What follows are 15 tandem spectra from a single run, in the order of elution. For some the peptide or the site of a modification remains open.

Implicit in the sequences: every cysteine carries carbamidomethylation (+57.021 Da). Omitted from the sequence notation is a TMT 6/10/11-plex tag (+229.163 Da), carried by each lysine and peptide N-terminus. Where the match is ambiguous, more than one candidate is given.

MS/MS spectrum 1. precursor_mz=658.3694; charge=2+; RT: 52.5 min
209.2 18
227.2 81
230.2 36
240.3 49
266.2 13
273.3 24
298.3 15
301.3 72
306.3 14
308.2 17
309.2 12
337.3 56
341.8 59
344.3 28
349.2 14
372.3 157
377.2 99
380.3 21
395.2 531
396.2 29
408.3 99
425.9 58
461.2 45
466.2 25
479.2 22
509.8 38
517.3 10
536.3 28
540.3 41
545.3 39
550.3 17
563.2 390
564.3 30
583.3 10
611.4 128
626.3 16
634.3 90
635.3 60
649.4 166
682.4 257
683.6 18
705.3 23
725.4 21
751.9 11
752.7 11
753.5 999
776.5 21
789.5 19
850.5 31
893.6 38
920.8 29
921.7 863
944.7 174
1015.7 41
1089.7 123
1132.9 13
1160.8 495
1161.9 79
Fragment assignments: 227.2 [y2], 273.3 [a1], 298.3 [y3], 301.3 [b1], 344.3 [a2], 372.3 [b2], 377.2 [y4-H2O], 395.2 [y4], 396.2 [y4 M+1], 466.2 [y5], 540.3 [b4], 563.2 [y6], 564.3 [y6 M+1], 611.4 [b5], 634.3 [y7], 649.4 [prec-H2O 2+], 682.4 [b6], 705.3 [y8], 753.5 [b7], 776.5 [y9], 850.5 [b8], 893.6 [a9], 921.7 [b9], 944.7 [y11], 1015.7 [y12], 1089.7 [b11], 1160.8 [b12], 1161.9 [b12 M+1]
Top hit: AAPAAAAPAPAAH [0.99]
Modifications: only the fixed ones
Share of listed intensity explained: 85%
Specificity: one end was not made by the enzyme
Residues the ladder does not order: P3-A4

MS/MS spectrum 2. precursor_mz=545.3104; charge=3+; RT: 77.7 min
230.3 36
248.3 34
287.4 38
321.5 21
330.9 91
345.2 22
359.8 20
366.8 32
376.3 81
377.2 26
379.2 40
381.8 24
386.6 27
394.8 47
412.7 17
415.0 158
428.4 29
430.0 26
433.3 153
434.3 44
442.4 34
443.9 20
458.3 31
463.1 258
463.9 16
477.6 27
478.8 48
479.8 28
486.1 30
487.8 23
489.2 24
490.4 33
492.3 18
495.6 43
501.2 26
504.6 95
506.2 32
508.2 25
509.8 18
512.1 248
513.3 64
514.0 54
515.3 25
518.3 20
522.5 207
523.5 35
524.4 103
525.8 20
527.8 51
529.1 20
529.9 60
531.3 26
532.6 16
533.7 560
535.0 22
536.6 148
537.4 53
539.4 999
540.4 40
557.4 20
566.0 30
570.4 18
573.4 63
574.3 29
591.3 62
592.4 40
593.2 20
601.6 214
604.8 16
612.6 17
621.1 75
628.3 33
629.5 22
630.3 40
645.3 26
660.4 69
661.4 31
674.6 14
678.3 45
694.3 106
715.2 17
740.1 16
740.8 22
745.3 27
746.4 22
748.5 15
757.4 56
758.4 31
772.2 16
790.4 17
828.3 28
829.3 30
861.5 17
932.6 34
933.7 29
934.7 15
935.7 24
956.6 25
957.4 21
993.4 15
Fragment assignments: 345.2 [b1], 376.3 [y1], 377.2 [y1 M+1], 415.0 [b6 2+], 433.3 [y2], 434.3 [y2 M+1], 522.5 [b8 2+], 557.4 [b3], 591.3 [y4], 601.6 [b10 2+], 628.3 [b4], 678.3 [y5], 757.4 [b5], 758.4 [b5 M+1], 956.6 [b7]
Top hit: DVIAQ(+0.98)AQSGTGK [0.95]
Modifications: deamidation on Q5
Share of listed intensity explained: 20%
Taxon: Paratrimastix pyriformis
Residues the ladder does not order: V2-I3, G9-T10

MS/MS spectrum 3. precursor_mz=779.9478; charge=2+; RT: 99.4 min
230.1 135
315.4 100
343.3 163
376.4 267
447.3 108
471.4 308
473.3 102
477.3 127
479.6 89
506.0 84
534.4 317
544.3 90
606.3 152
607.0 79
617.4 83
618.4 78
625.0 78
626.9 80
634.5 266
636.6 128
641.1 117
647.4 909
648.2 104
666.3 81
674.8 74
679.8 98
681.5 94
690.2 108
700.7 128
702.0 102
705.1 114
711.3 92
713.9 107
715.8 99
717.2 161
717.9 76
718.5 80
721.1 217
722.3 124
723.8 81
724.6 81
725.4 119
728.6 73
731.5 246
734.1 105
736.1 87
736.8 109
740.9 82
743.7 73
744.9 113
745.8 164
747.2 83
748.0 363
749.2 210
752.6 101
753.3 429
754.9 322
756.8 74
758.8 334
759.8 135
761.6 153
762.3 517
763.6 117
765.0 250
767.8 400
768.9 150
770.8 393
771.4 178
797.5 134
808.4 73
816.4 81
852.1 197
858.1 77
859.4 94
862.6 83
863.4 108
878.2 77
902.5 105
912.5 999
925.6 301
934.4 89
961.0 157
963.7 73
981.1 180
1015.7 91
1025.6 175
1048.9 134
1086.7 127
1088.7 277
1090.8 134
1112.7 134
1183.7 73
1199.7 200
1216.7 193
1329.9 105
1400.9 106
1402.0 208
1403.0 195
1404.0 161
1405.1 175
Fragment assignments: 315.4 [a1 or y4-H2O 2+], 343.3 [b1], 376.4 [y1], 447.3 [y2], 471.4 [b2], 534.4 [y3], 617.4 [b3-NH3], 634.5 [b3], 647.4 [y4], 648.2 [y4 M+1], 762.3 [y5], 770.8 [prec-H2O 2+], 797.5 [b4], 912.5 [b5], 925.6 [y6], 1025.6 [b6], 1088.7 [y7], 1112.7 [b7], 1183.7 [b8], 1199.7 [y8-NH3], 1216.7 [y8]
Top hit: LQYYDISAK [0.99]
Modifications: only the fixed ones
Share of listed intensity explained: 36%
Taxon: Paratrimastix pyriformis
Specificity: one end was not made by the enzyme
Residues the ladder does not order: none

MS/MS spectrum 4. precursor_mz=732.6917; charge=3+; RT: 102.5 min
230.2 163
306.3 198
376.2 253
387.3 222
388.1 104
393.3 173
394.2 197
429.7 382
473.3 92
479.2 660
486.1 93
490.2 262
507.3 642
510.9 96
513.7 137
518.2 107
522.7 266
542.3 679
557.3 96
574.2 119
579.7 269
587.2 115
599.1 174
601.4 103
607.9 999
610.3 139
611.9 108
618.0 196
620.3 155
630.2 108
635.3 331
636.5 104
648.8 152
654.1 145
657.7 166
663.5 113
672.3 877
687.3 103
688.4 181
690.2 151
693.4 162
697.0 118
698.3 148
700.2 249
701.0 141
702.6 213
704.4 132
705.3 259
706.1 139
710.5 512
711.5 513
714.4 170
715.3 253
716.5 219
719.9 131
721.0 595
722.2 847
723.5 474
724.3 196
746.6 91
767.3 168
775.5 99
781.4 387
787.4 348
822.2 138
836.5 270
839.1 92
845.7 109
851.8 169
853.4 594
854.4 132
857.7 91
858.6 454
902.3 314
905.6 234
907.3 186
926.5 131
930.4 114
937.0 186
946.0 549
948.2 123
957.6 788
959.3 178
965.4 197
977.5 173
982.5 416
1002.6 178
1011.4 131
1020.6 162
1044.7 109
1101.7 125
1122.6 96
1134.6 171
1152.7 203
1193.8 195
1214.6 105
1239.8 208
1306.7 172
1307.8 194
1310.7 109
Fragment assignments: 306.3 [y2], 376.2 [y3-NH3], 393.3 [y3], 490.2 [y4-NH3], 507.3 [y4], 522.7 [b10 2+], 542.3 [b11-H2O 2+], 557.3 [b4-NH3], 574.2 [b4], 607.9 [b12 2+], 620.3 [y11 2+], 635.3 [y5], 672.3 [b13 2+], 688.4 [b6], 705.3 [y13 2+ or y6-NH3], 722.2 [y6], 781.4 [b15 2+], 787.4 [b7], 845.7 [b16 2+], 853.4 [y7], 854.4 [y7 M+1], 858.6 [b8], 902.3 [b17 2+], 946.0 [b18 2+], 957.6 [b9], 965.4 [y8-NH3], 982.5 [y8], 1044.7 [b10], 1101.7 [b11], 1152.7 [y10], 1214.6 [b12]
Top hit: ASN(+0.98)AGGVAVSGLEMSQNSMR [0.95]
Modifications: deamidation on N3
Share of listed intensity explained: 47%
Residues the ladder does not order: A1-A4, M19-R20

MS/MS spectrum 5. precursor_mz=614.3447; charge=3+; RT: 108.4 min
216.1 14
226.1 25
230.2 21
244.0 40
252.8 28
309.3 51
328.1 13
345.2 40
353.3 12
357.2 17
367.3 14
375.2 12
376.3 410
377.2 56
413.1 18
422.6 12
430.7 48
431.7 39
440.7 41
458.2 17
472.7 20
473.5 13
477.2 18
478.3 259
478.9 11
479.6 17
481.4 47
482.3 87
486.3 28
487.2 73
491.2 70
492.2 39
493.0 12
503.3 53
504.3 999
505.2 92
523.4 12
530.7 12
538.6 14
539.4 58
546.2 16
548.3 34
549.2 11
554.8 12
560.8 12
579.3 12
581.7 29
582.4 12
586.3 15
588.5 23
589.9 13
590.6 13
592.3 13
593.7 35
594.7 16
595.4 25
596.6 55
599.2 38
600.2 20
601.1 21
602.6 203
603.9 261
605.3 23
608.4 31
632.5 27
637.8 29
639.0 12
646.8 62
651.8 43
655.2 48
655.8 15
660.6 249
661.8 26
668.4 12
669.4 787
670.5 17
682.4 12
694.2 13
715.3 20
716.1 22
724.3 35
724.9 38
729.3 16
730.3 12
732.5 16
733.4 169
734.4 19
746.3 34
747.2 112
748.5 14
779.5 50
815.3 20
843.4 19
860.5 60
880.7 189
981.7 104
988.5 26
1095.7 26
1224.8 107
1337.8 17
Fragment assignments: 252.8 [y2 2+], 309.3 [y3 2+], 376.3 [y1], 430.7 [y5 2+], 440.7 [b6 2+], 478.3 [b2], 481.4 [y6 2+], 482.3 [b7-H2O 2+], 486.3 [y2-H2O], 491.2 [b7 2+], 504.3 [y2], 505.2 [y2 M+1], 539.4 [b8-H2O 2+], 548.3 [b8 2+], 603.9 [b9-H2O 2+], 605.3 [y8 2+], 632.5 [b4], 660.6 [b10-H2O 2+], 669.4 [b10 2+], 733.4 [b5 or b11 2+], 860.5 [y5], 880.7 [b6], 981.7 [b7], 1095.7 [b8], 1224.8 [b9]
Top hit: FTPGTFTNQ(+0.98)IQK [0.95]
Modifications: deamidation on Q9
Share of listed intensity explained: 68%
Taxon: Paratrimastix pyriformis
Residues the ladder does not order: F1-T2, P3-G4, T5-F6

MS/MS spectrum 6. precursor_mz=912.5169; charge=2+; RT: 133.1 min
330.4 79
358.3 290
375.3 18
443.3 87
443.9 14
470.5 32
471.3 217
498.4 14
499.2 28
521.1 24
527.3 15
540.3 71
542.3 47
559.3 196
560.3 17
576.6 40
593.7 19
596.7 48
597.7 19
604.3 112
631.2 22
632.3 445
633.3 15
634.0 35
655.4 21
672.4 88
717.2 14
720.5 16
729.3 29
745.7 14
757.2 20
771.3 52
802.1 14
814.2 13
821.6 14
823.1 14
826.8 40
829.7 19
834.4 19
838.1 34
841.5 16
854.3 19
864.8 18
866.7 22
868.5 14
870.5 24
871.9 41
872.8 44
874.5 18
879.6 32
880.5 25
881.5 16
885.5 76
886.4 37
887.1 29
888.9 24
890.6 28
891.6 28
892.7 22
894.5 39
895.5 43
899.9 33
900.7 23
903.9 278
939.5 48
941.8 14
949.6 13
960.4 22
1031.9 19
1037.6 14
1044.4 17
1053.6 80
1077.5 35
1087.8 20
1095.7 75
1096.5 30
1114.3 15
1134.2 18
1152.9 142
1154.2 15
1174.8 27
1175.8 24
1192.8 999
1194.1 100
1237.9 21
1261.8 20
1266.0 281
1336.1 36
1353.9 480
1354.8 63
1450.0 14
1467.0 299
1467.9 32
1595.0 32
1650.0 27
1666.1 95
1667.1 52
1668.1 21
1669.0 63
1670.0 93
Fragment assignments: 358.3 [y3-NH3], 443.3 [y8 2+], 542.3 [y5-NH3], 559.3 [y5], 560.3 [y5 M+1], 604.3 [a3], 632.3 [b3], 633.3 [b3 M+1], 655.4 [y6-NH3], 672.4 [y6], 729.3 [b4], 885.5 [y8], 886.4 [y8 M+1], 939.5 [b6], 1053.6 [b7], 1095.7 [y10], 1152.9 [b8], 1174.8 [y11-H2O], 1192.8 [y11], 1266.0 [b9], 1650.0 [b13]
Top hit: Q(+0.98)ICPPINVLPSLSR [0.50]

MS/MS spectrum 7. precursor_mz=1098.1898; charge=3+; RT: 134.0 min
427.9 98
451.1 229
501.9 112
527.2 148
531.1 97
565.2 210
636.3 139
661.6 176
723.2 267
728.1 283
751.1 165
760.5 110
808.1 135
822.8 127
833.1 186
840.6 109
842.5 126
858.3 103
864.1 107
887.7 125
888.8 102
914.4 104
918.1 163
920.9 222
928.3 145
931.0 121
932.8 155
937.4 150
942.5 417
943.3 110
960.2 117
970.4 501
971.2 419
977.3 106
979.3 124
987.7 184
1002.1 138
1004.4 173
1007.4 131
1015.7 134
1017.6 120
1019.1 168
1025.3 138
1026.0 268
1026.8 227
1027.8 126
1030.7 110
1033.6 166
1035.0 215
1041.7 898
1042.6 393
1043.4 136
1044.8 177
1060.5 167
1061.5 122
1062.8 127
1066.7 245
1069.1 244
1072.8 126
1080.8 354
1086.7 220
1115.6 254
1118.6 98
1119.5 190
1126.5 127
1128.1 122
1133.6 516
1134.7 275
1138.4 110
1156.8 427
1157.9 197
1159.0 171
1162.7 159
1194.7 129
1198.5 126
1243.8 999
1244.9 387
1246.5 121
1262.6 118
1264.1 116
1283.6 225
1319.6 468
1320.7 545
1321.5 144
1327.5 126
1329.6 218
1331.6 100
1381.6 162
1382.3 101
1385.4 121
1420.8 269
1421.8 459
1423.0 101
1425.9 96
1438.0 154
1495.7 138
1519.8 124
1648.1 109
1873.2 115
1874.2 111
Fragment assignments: 451.1 [y3], 565.2 [y4], 636.3 [y5], 723.2 [y6], 760.5 [y13 2+], 887.7 [b14 2+], 928.3 [b15-H2O 2+], 942.5 [b7], 943.3 [b7 M+1], 970.4 [y8], 977.3 [y16 2+], 987.7 [b16 2+], 1041.7 [b8], 1042.6 [b8 M+1], 1069.1 [y18 2+], 1080.8 [b18 2+], 1115.6 [y9-H2O], 1126.5 [y19 2+], 1133.6 [y9], 1134.7 [y9 M+1], 1156.8 [b9], 1157.9 [b9 M+1], 1243.8 [b10], 1244.9 [b10 M+1], 1262.6 [y10], 1319.6 [y11], 1421.8 [b24 2+], 1519.8 [y13]
Top hit: VVVSNTLVDSPCCLVTGEYGW(+3.99)SANM(+15.99)ER [0.85]
Modifications: oxidation to kynurenine on W21 and oxidation on M25
Share of listed intensity explained: 44%
Residues the ladder does not order: V1-L7, C12-L14, V15-T16, G20-W21, M25-R27

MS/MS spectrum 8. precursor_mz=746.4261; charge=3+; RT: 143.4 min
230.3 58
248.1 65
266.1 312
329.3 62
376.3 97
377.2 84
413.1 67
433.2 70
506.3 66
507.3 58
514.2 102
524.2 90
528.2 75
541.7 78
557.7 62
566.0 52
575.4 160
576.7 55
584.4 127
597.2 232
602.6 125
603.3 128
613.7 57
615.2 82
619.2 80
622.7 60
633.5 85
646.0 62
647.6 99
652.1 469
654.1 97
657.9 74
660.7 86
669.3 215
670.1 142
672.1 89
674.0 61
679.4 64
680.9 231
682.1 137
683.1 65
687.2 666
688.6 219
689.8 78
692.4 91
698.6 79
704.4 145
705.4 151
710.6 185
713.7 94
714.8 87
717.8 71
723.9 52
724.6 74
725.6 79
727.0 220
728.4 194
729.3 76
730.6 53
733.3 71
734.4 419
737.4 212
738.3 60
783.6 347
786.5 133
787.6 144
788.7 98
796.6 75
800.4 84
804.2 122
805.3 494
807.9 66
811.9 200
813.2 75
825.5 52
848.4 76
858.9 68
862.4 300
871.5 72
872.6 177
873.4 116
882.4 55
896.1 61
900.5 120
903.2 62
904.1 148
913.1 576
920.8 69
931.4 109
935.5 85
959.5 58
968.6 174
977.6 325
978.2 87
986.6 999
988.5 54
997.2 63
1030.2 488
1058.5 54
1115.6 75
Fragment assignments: 248.1 [y2-H2O], 266.1 [y2], 413.1 [y3], 514.2 [y4], 584.4 [b7 2+], 597.2 [y5-H2O], 615.2 [y5], 660.7 [b9-H2O 2+], 672.1 [y6], 727.0 [b10 2+], 783.6 [b11 2+], 811.9 [b12 2+], 862.4 [b13 2+], 900.5 [y8], 904.1 [b14-H2O 2+], 913.1 [b14 2+], 977.6 [b15-H2O 2+], 986.6 [b15 2+], 1030.2 [b16 2+]
Top hit: KITGPVIGIDLGTTFSC [0.99]
Modifications: only the fixed ones
Share of listed intensity explained: 34%
Taxon: Paratrimastix pyriformis
Specificity: one end was not made by the enzyme
Residues the ladder does not order: K1-I7, G8-I9

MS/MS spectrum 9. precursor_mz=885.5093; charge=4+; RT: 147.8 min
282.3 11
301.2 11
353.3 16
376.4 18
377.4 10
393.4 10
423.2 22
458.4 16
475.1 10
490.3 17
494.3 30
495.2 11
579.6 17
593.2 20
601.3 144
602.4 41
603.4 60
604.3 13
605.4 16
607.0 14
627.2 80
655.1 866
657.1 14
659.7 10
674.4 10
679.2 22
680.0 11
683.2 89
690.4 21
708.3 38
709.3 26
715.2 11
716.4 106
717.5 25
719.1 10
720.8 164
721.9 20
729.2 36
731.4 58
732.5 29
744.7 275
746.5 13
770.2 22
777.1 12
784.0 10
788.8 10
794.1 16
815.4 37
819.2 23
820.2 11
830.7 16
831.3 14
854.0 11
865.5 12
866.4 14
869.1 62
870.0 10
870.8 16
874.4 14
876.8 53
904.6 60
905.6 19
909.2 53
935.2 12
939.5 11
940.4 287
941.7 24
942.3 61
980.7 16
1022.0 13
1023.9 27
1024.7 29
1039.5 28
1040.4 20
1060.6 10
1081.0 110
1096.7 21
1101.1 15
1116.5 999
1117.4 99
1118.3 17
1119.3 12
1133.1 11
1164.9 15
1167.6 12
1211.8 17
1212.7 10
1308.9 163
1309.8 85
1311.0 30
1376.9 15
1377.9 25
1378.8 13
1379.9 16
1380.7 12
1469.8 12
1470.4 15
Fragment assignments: 601.3 [y3], 602.4 [y3 M+1], 655.1 [y10 2+], 690.4 [y11 2+], 716.4 [y4], 717.5 [y4 M+1], 815.4 [y5], 869.1 [b11 2+], 904.6 [b12 2+], 940.4 [b13 2+], 1023.9 [b15 2+], 1081.0 [b16 2+], 1096.7 [y8-H2O], 1116.5 [b17 2+], 1308.9 [y10], 1309.8 [y10 M+1]
Top hit: KLIGDN(+0.98)NLYFVAAPALAPPEVAVDPQK [0.45]; KLIGDNN(+0.98)LYFVAAPALAPPEVAVDPQK [0.45]
Too few site-determining ions to place the modification firmly.
Taxon: Paratrimastix pyriformis

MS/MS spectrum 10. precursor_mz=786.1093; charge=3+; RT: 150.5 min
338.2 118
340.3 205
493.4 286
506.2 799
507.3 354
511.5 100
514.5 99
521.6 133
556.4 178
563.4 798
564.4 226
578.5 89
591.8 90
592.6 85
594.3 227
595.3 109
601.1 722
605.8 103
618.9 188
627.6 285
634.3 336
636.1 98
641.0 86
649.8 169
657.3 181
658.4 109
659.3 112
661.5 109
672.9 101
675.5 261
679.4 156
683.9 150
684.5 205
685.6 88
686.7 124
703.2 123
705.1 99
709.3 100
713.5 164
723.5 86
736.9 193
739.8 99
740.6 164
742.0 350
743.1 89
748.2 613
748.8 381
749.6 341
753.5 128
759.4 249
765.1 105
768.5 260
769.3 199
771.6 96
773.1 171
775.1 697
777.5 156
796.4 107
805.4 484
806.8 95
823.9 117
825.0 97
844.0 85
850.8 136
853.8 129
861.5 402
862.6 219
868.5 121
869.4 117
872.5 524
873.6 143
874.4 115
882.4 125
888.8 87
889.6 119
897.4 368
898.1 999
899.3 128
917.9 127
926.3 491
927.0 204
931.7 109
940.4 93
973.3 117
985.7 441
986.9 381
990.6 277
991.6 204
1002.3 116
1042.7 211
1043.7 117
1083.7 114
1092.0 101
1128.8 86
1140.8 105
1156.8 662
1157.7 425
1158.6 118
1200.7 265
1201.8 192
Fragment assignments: 338.2 [y2], 506.2 [y4], 507.3 [y4 M+1], 563.4 [y5], 564.4 [y5 M+1], 601.1 [y11 2+], 627.6 [b10 2+], 634.3 [y6], 686.7 [y13 2+], 748.8 [b12 2+], 759.4 [b5], 805.4 [b13 2+], 861.5 [y8], 862.6 [y8 M+1], 872.5 [b6], 873.6 [b6 M+1], 897.4 [b15 2+], 926.3 [b16 2+], 985.7 [b7], 990.6 [y9], 991.6 [y9 M+1], 1042.7 [b8], 1043.7 [b8 M+1], 1156.8 [b9], 1157.7 [b9 M+1], 1200.7 [y11], 1201.8 [y11 M+1]
Top hit: LTDLSLIGNPIEINAGPAYR [0.99]
Modifications: only the fixed ones
Share of listed intensity explained: 45%
Taxon: Paratrimastix pyriformis
Specificity: one end was not made by the enzyme
Residues the ladder does not order: L1-S5, P17-A18, Y19-R20

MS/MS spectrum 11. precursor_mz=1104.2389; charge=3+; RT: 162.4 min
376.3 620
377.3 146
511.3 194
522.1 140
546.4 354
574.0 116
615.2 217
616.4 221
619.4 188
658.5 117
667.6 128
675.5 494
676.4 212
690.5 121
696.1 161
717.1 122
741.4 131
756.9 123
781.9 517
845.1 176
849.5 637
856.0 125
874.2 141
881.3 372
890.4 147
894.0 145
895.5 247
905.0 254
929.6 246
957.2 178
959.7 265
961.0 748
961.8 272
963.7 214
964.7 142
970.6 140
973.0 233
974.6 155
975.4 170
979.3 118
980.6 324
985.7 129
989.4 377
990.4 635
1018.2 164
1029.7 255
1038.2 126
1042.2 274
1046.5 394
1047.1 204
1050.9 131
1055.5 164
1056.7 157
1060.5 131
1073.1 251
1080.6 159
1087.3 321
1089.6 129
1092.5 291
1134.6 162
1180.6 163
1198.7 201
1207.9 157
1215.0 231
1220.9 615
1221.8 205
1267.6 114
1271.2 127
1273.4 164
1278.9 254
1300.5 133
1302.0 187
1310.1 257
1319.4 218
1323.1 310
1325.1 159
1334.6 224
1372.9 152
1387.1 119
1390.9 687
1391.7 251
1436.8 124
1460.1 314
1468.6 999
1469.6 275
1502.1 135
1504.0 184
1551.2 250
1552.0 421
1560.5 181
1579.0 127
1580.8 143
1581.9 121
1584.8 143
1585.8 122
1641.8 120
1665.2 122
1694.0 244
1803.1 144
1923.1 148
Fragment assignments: 376.3 [y1], 377.3 [y1 M+1], 546.4 [y3], 667.6 [y10 2+], 675.5 [y4], 676.4 [y4 M+1], 696.1 [y11 2+], 781.9 [b14-H2O 2+], 849.5 [b7], 895.5 [b16-H2O 2+], 957.2 [y16-H2O 2+], 961.0 [b17 2+], 980.6 [b18-H2O 2+], 989.4 [b18 2+], 1046.5 [b19 2+], 1134.6 [b10], 1390.9 [y11], 1468.6 [b27 2+], 1504.0 [y12], 1580.8 [b14], 1581.9 [b14 M+1]
Top hit: SGAAVSM(+15.99)PGMMDTVLNLGLN(+0.98)DTTIEGLK [0.80]; SGAAVSMPGM(+15.99)MDTVLNLGLN(+0.98)DTTIEGLK [0.05]
Too few site-determining ions to place the modification firmly.
Taxon: Paratrimastix pyriformis

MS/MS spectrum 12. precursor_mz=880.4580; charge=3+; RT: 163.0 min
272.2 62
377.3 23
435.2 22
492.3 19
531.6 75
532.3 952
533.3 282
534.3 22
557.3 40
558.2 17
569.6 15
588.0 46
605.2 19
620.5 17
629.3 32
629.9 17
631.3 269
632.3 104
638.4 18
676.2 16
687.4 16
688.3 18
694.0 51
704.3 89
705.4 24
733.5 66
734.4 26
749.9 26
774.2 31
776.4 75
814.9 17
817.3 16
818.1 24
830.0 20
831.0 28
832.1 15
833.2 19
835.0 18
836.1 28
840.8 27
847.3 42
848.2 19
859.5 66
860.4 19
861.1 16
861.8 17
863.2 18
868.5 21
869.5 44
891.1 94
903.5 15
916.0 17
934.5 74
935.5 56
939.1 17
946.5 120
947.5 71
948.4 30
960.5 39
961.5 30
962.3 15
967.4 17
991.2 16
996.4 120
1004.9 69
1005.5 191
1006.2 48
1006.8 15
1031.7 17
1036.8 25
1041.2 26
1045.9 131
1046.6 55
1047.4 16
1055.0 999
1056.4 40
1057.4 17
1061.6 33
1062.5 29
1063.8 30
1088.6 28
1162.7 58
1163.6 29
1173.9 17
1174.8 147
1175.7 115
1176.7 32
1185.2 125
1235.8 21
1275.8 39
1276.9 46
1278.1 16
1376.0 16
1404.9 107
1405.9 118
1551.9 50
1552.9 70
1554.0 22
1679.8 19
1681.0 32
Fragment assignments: 272.2 [y2], 377.3 [b1], 435.2 [y3], 532.3 [y4], 533.3 [y4 M+1], 631.3 [y5], 632.3 [y5 M+1], 694.0 [b11-H2O 2+], 776.4 [b12 2+], 859.5 [y7], 860.4 [y7 M+1], 891.1 [b14 2+], 946.5 [b7], 947.5 [b7 M+1], 960.5 [y8], 961.5 [y8 M+1], 996.4 [b16-H2O 2+ or b16-NH3 2+], 1005.5 [b16 2+], 1045.9 [y18 2+ or b17-H2O 2+], 1055.0 [b17 2+], 1061.6 [b8], 1088.6 [y9], 1174.8 [b9], 1175.7 [b9 M+1], 1235.8 [y10], 1275.8 [b10], 1404.9 [b11], 1405.9 [b11 M+1], 1551.9 [b12]
Top hit: FDGALNVDITEFQTN(+0.98)LVPYPR [0.95]
Modifications: deamidation on N15
Share of listed intensity explained: 67%
Taxon: Paratrimastix pyriformis
Residues the ladder does not order: D2-V7, N15-L16, P20-R21

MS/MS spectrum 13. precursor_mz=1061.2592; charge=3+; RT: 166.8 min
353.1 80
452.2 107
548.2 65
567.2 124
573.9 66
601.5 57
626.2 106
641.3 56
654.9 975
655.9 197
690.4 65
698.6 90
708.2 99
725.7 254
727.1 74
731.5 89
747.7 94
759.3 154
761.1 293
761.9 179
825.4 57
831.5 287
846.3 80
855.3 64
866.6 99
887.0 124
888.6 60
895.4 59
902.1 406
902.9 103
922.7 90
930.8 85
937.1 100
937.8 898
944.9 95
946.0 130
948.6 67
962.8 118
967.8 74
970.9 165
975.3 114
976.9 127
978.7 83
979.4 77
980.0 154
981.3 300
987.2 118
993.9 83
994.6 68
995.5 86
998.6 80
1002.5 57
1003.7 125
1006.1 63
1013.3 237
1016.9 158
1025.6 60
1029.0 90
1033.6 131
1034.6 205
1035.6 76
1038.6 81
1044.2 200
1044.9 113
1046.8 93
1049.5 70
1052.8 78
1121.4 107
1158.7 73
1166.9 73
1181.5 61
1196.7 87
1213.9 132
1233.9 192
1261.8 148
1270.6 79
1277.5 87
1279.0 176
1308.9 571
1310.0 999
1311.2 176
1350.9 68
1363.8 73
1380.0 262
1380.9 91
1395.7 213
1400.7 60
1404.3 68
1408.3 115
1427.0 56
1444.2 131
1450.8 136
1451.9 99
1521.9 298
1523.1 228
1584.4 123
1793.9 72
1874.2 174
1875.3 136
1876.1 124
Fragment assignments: 601.5 [y3], 654.9 [y10 2+], 698.6 [y4-H2O], 866.6 [y15 2+], 902.1 [y16 2+ or b15 2+], 937.8 [b16 2+], 967.8 [y7-H2O], 1034.6 [b18 2+], 1233.9 [b22 2+], 1308.9 [y10], 1363.8 [y24 2+], 1380.0 [y11], 1380.9 [y11 M+1], 1521.9 [b12], 1523.1 [b12 M+1], 1874.2 [b16], 1875.3 [b16 M+1]
Top hit: LIGDNN(+0.98)LYFVAAPALAPPEVAVDPQK [0.45]; LIGDN(+0.98)NLYFVAAPALAPPEVAVDPQK [0.35]
Too few site-determining ions to place the modification firmly.

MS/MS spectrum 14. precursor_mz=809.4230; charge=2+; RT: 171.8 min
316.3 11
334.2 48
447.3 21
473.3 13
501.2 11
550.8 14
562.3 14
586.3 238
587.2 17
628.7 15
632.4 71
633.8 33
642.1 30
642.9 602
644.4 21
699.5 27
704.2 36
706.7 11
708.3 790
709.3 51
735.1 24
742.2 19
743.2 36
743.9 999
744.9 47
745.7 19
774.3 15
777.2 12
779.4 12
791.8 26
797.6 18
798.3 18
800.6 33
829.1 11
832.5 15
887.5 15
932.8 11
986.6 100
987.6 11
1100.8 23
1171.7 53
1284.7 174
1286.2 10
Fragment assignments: 334.2 [y3], 447.3 [y4], 632.4 [y6], 800.6 [prec-H2O 2+], 887.5 [b6], 986.6 [b7], 987.6 [b7 M+1], 1100.8 [b8], 1171.7 [b9], 1284.7 [b10]
Top hit: ENEGDLVNAIMAL [0.90]
Modifications: only the fixed ones
Share of listed intensity explained: 15%
Taxon: Paratrimastix pyriformis
Specificity: one end was not made by the enzyme
Residues the ladder does not order: E1-L6, M11-L13

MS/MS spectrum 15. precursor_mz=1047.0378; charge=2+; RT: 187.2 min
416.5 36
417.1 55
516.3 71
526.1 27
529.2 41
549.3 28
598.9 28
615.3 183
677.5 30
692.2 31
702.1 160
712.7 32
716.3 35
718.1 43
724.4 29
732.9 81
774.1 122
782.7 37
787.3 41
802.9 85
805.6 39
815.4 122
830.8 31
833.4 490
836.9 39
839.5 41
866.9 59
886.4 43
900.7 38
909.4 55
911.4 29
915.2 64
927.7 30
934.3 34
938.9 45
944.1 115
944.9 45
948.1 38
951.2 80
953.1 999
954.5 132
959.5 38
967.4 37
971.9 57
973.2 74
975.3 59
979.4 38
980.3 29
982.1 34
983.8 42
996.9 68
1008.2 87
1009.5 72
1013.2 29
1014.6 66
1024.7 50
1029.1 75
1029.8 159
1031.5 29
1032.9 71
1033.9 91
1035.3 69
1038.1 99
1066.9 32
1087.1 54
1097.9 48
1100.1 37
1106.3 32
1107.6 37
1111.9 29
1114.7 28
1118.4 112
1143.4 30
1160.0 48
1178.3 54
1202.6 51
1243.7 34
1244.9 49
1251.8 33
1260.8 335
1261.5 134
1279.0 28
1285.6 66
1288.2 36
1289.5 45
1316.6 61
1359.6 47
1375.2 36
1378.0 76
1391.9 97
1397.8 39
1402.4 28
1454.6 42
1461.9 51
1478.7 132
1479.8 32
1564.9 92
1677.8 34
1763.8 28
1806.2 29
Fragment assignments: 416.5 [y4], 516.3 [b4], 615.3 [b5], 815.4 [b7-H2O], 833.4 [b7], 1038.1 [prec-H2O 2+], 1118.4 [b10], 1243.7 [y12-NH3], 1260.8 [y12], 1391.9 [y13], 1478.7 [y14], 1479.8 [y14 M+1], 1564.9 [b14], 1677.8 [b15]
Top hit: SGAAVSMPGMMDTVLNLGL [0.90]
Modifications: only the fixed ones
Share of listed intensity explained: 26%
Specificity: one end was not made by the enzyme
Residues the ladder does not order: S1-A4, P8-M10, M11-V14, N16-L19

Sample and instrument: The sample material stems from Paratrimastix pyriformis. Sample details: material: cells; tmt channels: differential centrifugation subcellular fractions (LOPIT). enzyme=trypsin. Which instrument and fragmentation? Orbitrap Fusion and CID. Low-resolution MS/MS; allow 0.5 m/z on fragment masses.